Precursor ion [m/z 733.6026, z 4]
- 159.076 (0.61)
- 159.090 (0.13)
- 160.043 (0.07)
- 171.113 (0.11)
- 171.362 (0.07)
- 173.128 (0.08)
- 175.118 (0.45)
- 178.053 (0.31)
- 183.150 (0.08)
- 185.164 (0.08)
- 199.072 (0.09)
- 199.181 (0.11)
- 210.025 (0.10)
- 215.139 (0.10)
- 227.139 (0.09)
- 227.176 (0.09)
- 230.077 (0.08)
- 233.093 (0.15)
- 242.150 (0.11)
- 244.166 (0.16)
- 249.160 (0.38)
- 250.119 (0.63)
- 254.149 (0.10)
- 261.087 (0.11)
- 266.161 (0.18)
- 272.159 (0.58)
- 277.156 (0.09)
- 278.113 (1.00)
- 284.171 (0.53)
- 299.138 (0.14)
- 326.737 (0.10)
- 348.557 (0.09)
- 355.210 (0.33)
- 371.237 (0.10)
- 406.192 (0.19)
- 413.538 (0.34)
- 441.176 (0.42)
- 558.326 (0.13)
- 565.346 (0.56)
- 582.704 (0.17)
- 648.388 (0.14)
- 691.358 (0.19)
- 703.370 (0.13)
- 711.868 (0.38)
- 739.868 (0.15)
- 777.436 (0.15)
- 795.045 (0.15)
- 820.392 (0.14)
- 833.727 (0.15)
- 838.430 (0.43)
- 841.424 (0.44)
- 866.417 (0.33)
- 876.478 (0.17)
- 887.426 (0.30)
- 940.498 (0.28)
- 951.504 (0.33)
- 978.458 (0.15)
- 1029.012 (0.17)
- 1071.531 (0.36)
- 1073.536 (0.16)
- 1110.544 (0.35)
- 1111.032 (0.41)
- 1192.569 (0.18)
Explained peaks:
159.08: b2
244.17: a3
254.15: b3-H2O
266.16: y2-H2O
272.16: b3
284.17: y2
355.21: y3
441.18: int. YNY
565.35: y5
795.05: y19^3+
841.42: y7
887.43: y21^3+
940.50: y8
1029.01: y17^2+
1071.53: y9
1110.54: y18^2+
Interpretation: TGLYNYYDDEKEKLQMVEM(+15.99)PLAHK
Estimated confidence: 0.90
PTMs: oxidation on M19 | Molecular formula: C130H199N31O42S2 | Explained intensity: 37% | Bonds covered: 11 of 23 | Protein match: Serpin H1 (Serpinh1, P19324) | Observed mass: 2930.381 Da | Order taken from the database: T1-G2, Y4-N5, D8-Q15, E18-M19, P20-L21, H23-K24

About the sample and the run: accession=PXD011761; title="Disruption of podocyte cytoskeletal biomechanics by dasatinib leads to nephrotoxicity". Sample origin: Mus musculus. Sample conditions: strain: conditionally immortalized mouse podocyte line; material: differentiated podocytes (cultured cells); treatment: dasatinib; dose: 2 µM; time: 1 h treatment; extract: phosphotyrosine immunoprecipitation, in-gel trypsin digest. Proteolysis: trypsin. Data were collected on Q Exactive.